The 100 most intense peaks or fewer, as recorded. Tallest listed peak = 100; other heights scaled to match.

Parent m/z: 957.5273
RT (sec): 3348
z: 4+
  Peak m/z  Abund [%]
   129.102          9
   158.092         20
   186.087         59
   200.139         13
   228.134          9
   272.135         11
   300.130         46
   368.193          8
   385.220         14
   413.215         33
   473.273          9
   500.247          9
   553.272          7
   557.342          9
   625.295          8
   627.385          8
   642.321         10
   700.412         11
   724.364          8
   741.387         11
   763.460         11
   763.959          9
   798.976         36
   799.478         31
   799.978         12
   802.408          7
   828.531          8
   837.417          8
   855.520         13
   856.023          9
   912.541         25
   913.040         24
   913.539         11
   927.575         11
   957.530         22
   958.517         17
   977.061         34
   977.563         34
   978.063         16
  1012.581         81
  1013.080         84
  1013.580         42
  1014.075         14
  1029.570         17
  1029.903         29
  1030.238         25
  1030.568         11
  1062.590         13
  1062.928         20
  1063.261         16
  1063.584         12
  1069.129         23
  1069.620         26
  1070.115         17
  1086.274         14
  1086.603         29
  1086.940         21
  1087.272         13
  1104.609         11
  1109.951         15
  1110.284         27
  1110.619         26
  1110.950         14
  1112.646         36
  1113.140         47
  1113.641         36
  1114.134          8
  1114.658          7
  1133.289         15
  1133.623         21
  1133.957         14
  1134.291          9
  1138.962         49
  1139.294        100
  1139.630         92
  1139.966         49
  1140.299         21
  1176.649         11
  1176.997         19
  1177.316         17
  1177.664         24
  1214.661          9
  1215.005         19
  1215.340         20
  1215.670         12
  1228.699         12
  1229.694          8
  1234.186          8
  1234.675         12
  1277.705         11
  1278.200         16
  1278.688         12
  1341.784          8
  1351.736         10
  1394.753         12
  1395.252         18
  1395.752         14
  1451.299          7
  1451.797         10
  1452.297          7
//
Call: NANISAAVGKLSFSNESIAENIAALIDSVVKARPASAK, probability 0.99
Formula: C166H280N48O55
Precursor error: +5.5 ppm
Share of listed intensity explained: 86%
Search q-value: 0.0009
Protein: Large ribosomal subunit protein uL1 (rplA, B2UQY5)
Neutral mass: 3826.080 Da
Peak annotations: y1-H2O (129.102) | a2 (158.092) | b2 (186.087) | y2-H2O (200.139) | y5-H2O(2+) (228.134) | a3 (272.135) | b3 (300.130) | a4 (385.220) | b4 (413.215) | y5 (473.273) | b5 (500.247) | b6-H2O (553.272) | y11(2+) (557.342) | b7-NH3 (625.295) | b7 (642.321) | y7 (700.412) | b8-NH3 (724.364) | b8 (741.387) | y15(2+) (763.460) | y15(2+) M+1 (763.959) | y16(2+) (798.976) | y16(2+) M+1 (799.478) | y16(2+) M+2 (799.978) | b16(2+) (802.408) | b17-NH3(2+) (837.417) | y17(2+) (855.520) | y17(2+) M+1 (856.023) | y18(2+) (912.541) | y18(2+) M+1 (913.040) | y18(2+) M+2 (913.539) | y9 (927.575) | parent(4+) (957.530) | y19(2+) (977.061) | y19(2+) M+1 (977.563) | y19(2+) M+2 (978.063) | y20(2+) (1012.581) | y20(2+) M+1 (1013.080) | y20(2+) M+2 (1013.580) | y20(2+) M+3 (1014.075) | y30(3+) (1029.570) | y30(3+) M+1 (1029.903) | y30(3+) M+2 (1030.238) | y30(3+) M+3 (1030.568) | y31(3+) (1062.590) | y31(3+) M+1 (1062.928) | y31(3+) M+2 (1063.261) | y21(2+) (1069.129) | y32(3+) (1086.274) | y32(3+) M+1 (1086.603) | y32(3+) M+2 (1086.940) | y32(3+) M+3 (1087.272) | y33(3+) (1109.951) | y33(3+) M+1 (1110.284) | y33(3+) M+2 (1110.619) | y33(3+) M+3 (1110.950) | y22(2+) (1112.646) | y22(2+) M+1 (1113.140) | y22(2+) M+2 (1113.641) | y22(2+) M+3 (1114.134) | y34(3+) (1138.962) | y34(3+) M+1 (1139.294) | y34(3+) M+2 (1139.630) | y34(3+) M+3 (1139.966) | y35(3+) (1176.649) | y36(3+) (1214.661) | y36(3+) M+1 (1215.005) | y36(3+) M+2 (1215.340) | y36(3+) M+3 (1215.670) | y12 (1228.699) | y12 M+1 (1229.694) | y24(2+) (1234.186) | y25(2+) (1277.705) | y25(2+) M+1 (1278.200) | y13 (1341.784) | y27(2+) (1394.753) | y27(2+) M+1 (1395.252) | y27(2+) M+2 (1395.752) | y28(2+) (1451.299) | y28(2+) M+1 (1451.797) | y28(2+) M+2 (1452.297)

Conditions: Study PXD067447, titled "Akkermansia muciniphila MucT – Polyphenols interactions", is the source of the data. Origin (species): Akkermansia muciniphila ATCC BAA-835. Conditions of this sample: strain: MucT (ATCC BAA-835); material: cells; medium: basal medium; treatment: vehicle control; time: 12 h. Peptides were generated by digestion with trypsin. These are HCD spectra acquired on Orbitrap Exploris 480.